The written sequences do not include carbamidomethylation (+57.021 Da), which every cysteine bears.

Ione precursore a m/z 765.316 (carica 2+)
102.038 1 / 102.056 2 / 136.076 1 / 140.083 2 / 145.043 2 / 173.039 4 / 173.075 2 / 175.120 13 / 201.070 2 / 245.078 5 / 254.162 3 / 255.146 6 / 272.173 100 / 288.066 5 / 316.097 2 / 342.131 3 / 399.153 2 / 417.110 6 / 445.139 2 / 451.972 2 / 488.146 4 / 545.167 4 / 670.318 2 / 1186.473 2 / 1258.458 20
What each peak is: y1 at 175.120, y2 at 272.173, b10 at 1258.458, y2-18 at 254.162, y2-17 at 255.146, b2-18 at 201.070, imm(E) at 102.056, imm(Y) at 136.076
Possible identities:
1) MSHGTYYECEPR, tentative
Neutral mass: 1528.617 Da

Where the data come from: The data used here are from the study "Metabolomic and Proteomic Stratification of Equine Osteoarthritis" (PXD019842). Taxonomy: Equus caballus. Recorded for this sample: material: synovial fluid; extract: native (no depletion). Proteins were proteolysed with trypsin. MS instrument: Q Exactive.